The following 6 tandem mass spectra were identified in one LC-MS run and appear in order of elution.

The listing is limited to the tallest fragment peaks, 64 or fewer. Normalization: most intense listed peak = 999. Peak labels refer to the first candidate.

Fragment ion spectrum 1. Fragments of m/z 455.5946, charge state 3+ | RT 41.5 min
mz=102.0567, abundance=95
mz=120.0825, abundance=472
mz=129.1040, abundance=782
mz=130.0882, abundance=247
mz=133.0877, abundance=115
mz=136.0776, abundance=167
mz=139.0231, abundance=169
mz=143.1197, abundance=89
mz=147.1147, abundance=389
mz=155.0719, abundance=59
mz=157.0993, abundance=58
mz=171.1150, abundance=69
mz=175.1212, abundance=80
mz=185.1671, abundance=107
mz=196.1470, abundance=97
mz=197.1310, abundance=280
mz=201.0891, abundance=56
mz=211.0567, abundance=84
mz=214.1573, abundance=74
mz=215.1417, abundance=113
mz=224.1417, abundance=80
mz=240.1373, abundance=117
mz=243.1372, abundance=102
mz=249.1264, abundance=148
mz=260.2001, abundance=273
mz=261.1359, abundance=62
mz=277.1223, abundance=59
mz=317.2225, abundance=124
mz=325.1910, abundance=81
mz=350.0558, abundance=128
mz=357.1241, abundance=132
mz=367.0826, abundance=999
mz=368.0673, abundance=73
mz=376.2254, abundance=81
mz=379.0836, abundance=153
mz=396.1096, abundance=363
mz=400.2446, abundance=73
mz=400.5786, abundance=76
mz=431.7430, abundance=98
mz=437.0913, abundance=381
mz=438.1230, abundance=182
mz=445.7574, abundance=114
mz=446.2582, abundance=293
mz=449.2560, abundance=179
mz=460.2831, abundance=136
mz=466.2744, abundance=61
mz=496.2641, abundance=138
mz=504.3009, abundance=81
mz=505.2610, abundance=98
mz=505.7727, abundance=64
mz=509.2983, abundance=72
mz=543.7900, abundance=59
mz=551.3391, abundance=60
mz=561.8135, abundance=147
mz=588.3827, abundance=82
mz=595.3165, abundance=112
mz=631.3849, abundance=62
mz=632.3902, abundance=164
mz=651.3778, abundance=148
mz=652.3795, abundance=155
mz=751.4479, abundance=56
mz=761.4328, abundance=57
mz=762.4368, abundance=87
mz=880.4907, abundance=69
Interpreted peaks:
- y_1 +K, 147.1147
- y_2 +I, 260.2001
- y_4 +AE, 460.2831
- y_5 +K, 588.3827
- y_6 +Y, 751.4479
- y_6^2, 376.2254
- y_7 +E, 880.4907
- y_9^2 +LE, 561.8135
- y_1-H2O, 129.1040
- y_1-NH3, 130.0882
- y_7-H2O^2, 431.7430
- y_8-H2O^2, 496.2641
- b_2-H2O, 224.1417
- b_4-H2O, 466.2744
- b_5-H2O, 595.3165
- b_9-H2O^2, 543.7900
- a_2, 214.1573
- prec-H2O^3, 449.2560
- imm. E, 102.0567
- imm. Y, 136.0776
Shortlist:
  QLLEEYKAEIK picked at isotope +1 - secure, 99%

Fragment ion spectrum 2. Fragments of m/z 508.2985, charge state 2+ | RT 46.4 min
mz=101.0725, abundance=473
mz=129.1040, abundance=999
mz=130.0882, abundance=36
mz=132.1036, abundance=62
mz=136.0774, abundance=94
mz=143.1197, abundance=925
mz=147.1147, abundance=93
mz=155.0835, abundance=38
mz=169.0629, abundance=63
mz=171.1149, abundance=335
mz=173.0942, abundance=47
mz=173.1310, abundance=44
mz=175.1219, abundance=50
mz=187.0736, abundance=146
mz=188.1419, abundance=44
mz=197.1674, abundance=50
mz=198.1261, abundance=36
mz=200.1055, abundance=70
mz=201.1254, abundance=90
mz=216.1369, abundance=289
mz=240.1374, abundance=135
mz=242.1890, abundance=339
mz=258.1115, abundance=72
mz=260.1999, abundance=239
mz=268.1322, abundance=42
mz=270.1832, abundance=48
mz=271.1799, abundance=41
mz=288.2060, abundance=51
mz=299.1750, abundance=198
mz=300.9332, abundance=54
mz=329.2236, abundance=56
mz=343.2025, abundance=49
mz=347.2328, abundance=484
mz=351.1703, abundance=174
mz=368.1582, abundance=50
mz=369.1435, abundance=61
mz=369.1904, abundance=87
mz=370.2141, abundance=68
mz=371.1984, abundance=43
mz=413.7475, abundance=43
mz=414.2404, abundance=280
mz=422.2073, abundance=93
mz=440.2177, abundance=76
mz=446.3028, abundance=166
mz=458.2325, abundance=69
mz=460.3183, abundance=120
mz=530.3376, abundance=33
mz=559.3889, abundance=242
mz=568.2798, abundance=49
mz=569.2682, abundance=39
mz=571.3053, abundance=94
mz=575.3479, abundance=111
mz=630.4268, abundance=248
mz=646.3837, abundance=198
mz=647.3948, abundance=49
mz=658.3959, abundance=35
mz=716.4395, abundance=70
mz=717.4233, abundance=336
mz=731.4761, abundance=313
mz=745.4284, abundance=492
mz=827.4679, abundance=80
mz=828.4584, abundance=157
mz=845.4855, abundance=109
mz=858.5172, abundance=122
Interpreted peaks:
- y_1 +L, 132.1036
- y_2 +K, 260.1999
- y_3 +S, 347.2328
- y_4 +I, 460.3183
- y_5 +N(+0.98), 575.3479
- y_6 +A, 646.3837
- y_7 +A, 717.4233
- y_8 +Q, 845.4855
- b_2 +GL, 171.1149
- b_3 +Q, 299.1750
- b_4 +A, 370.2141
- y_2-H2O, 242.1890
- y_3-H2O, 329.2236
- y_8-H2O, 827.4679
- y_8-NH3, 828.4584
- y_8-H2O^2, 414.2404
- a_2, 143.1197
- a_3, 271.1799
- AAN(+0.98) internal, 258.1115
- AAN(+0.98)I internal, 371.1984
- imm. Q, 101.0725
Shortlist:
  GLQAAN(+0.98)ISKL - secure, 99%

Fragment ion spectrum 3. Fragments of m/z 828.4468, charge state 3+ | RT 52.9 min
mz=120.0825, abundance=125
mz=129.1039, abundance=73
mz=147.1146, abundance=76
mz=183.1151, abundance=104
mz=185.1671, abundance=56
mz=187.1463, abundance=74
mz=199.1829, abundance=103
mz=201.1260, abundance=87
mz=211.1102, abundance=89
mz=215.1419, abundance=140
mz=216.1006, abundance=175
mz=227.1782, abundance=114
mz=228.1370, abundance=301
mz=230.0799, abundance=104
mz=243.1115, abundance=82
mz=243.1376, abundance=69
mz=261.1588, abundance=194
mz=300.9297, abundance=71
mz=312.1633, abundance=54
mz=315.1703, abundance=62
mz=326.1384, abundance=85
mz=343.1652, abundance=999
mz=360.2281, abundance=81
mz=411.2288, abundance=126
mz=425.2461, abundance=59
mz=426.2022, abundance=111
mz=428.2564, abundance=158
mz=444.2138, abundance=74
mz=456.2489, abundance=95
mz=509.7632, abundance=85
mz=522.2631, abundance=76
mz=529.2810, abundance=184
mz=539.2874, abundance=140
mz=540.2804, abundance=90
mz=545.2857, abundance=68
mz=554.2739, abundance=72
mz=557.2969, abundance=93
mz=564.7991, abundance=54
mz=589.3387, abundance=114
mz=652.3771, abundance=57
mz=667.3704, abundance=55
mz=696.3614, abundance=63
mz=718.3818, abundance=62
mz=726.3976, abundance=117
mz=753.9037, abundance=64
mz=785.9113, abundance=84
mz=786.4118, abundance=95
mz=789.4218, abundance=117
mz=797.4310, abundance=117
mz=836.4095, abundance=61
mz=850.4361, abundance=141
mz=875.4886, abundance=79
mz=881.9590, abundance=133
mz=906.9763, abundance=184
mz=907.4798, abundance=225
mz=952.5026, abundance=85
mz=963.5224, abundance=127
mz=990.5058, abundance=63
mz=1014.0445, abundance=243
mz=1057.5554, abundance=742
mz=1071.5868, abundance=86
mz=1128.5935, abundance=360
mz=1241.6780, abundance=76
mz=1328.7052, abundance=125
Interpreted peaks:
- y_1 +K, 147.1146
- y_3 +GG, 261.1588
- y_4 +V, 360.2281
- y_6 +TQ, 589.3387
- y_7 +H, 726.3976
- y_8 +A, 797.4310
- y_10 +PY, 1057.5554
- y_10^2, 529.2810
- y_11 +A, 1128.5935
- y_11^2, 564.7991
- y_12 +L, 1241.6780
- y_13 +S, 1328.7052
- y_15^2 +NQ, 785.9113
- y_16^2 +E, 850.4361
- y_17^2 +L, 906.9763
- y_18^2 +I, 963.5224
- y_19^2 +T, 1014.0445
- b_2 +LN, 228.1370
- b_3 +D, 343.1652
- b_4 +I, 456.2489
- b_5 +T, 557.2969
- y_1-H2O, 129.1039
- b_2-NH3, 211.1102
- b_3-NH3, 326.1384
- b_5-H2O, 539.2874
- b_6-H2O, 652.3771
- a_3, 315.1703
- a_4, 428.2564
- SL-H2O internal, 183.1151
- IT-CO internal, 187.1463
- IL-CO internal, 199.1829
- SL internal, 201.1260
- IT internal, 215.1419
- QS internal, 216.1006
- IL internal, 227.1782
- ND internal, 230.0799
- NQ internal, 243.1115
- LE internal, 243.1376
- NDIT internal, 444.2138
- y_15^2 isotope, 786.4118
- y_17^2 isotope, 907.4798
Shortlist:
  LNDITILENQSLAPYAHTQVGGK picked at isotope +1 - secure, 99%

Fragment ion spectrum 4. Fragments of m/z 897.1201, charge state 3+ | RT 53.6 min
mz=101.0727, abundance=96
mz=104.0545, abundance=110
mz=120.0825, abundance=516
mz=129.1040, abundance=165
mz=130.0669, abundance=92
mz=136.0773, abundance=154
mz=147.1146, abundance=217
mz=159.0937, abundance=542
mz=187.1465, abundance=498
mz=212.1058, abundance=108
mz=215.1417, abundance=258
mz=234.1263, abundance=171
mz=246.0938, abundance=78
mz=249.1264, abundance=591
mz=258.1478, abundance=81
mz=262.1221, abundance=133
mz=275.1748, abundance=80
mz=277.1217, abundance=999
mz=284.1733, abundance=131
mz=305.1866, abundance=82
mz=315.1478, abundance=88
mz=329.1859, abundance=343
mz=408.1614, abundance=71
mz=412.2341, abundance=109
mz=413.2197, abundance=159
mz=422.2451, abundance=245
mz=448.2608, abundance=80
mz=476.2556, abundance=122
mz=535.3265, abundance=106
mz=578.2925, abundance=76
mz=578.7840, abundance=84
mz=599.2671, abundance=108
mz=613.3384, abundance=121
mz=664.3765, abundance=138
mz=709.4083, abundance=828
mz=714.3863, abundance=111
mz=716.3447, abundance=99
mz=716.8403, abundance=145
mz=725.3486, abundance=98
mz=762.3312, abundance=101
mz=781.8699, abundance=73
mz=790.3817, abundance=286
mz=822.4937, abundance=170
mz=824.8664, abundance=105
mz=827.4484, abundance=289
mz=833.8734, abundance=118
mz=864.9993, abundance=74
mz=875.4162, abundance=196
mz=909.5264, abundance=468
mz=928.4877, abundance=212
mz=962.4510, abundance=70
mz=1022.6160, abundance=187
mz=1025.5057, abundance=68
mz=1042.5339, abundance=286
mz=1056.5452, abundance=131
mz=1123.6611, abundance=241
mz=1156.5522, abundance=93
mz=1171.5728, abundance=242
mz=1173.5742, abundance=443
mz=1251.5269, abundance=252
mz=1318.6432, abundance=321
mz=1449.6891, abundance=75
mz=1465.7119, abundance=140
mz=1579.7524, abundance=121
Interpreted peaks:
- y_1 +K, 147.1146
- y_2 +H, 284.1733
- y_3 +Q, 412.2341
- y_6 +PTV, 709.4083
- y_7 +L, 822.4937
- y_8 +S, 909.5264
- y_9 +L, 1022.6160
- y_10 +T, 1123.6611
- b_5, 599.2671
- b_6 +Y, 762.3312
- b_7 +L, 875.4162
- b_8 +S, 962.4510
- y_1-H2O, 129.1040
- a_3, 315.1478
- TVQ internal, 329.1859
- imm. Q, 101.0727
- imm. M, 104.0545
- imm. Y, 136.0773
- imm. W, 159.0937
Shortlist:
  MPNQQYLSSSDWQTLSLPTVQHK picked at isotope +1 - secure, 98%

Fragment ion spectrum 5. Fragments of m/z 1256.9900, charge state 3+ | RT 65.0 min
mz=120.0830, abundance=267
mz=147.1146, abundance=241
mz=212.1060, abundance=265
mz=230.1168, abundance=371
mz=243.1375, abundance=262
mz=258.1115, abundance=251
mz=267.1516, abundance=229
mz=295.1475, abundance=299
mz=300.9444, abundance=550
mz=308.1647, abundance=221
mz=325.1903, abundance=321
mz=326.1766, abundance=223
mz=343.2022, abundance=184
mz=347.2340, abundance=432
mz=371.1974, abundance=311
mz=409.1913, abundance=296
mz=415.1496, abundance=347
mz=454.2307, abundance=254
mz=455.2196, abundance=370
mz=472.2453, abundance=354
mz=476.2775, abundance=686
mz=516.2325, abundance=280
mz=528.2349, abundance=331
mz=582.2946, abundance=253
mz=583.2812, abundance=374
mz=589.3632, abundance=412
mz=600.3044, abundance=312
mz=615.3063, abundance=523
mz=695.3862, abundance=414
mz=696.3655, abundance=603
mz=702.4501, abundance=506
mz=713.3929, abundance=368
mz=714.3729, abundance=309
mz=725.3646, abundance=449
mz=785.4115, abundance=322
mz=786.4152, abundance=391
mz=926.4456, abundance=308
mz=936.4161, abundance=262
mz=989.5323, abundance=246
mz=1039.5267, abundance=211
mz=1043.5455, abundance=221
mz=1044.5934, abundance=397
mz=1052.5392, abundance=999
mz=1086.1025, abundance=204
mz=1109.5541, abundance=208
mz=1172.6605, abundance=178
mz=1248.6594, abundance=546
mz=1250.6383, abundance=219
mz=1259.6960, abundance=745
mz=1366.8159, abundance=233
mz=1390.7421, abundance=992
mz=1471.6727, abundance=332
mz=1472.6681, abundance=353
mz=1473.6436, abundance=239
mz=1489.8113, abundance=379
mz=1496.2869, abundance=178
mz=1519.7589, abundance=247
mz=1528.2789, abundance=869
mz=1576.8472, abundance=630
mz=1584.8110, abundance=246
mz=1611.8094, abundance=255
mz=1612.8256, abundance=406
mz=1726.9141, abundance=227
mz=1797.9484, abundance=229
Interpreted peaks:
- y_1 +K, 147.1146
- y_6, 725.3646
- y_8 +SN, 926.4456
- y_9 +I, 1039.5267
- y_29^2, 1528.2789
- y_30^2 +L, 1584.8110
- b_2 +QT, 230.1168
- b_3 +I, 343.2022
- b_4 +E, 472.2453
- b_5 +Q, 600.3044
- b_6 +L, 713.3929
- y_29-CH4SO^2, 1496.2869
- y_29-NH3^2, 1519.7589
- b_2-H2O, 212.1060
- b_3-H2O, 325.1903
- b_3-NH3, 326.1766
- b_4-H2O, 454.2307
- b_4-NH3, 455.2196
- b_5-H2O, 582.2946
- b_5-NH3, 583.2812
- b_6-H2O, 695.3862
- b_6-NH3, 696.3655
- prec-H2O^3, 1250.6383
- IEQ internal, 371.1974
Shortlist:
  QTIEQLPLVDILTLSATGTEM(+15.99)NTGSVISNPDTHQK picked at isotope +1 - probable, 90%

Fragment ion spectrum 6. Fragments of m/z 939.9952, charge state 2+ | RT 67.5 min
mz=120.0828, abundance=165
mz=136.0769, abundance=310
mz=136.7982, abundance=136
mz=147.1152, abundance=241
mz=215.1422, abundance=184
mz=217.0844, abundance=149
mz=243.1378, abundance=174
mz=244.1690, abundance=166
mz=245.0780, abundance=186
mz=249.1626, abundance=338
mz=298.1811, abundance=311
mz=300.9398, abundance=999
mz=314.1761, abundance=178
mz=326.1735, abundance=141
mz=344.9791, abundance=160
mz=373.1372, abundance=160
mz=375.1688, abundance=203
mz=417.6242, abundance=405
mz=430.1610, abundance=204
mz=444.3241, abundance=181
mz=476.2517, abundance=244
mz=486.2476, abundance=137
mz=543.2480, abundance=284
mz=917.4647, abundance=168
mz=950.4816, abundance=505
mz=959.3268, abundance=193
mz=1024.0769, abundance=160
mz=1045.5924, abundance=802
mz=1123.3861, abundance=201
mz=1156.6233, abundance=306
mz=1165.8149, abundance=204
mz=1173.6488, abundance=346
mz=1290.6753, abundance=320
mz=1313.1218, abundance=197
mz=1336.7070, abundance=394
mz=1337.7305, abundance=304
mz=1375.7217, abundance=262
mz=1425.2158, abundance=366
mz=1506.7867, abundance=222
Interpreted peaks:
- y_1 +K, 147.1152
- y_4 +LLA, 444.3241
- y_9, 1045.5924
- y_10 +Q, 1173.6488
- y_11 +Y, 1336.7070
- b_2 +N(+0.98)E, 245.0780
- b_3 +Q, 373.1372
- b_4 +G, 430.1610
- b_5 +L, 543.2480
- y_10-NH3, 1156.6233
- a_2, 217.0844
- imm. F, 120.0828
- imm. Y, 136.0769
Shortlist:
  N(+0.98)EQGLYQPFIDELLAK - secure, 98%

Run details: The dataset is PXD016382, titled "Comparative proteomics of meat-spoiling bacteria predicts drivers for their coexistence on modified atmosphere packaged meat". Cells lysed in 8 M urea by bead beating, reduced (DTT), alkylated (chloroacetamide), trypsin digested, desalted; nanoLC C18 50 min gradient on Q Exactive HF-X, DDA, HCD, positive mode, label-free quantification. Digestion was done with trypsin. For these measurements the instrument was Q Exactive HF-X and fragmentation was done by HCD.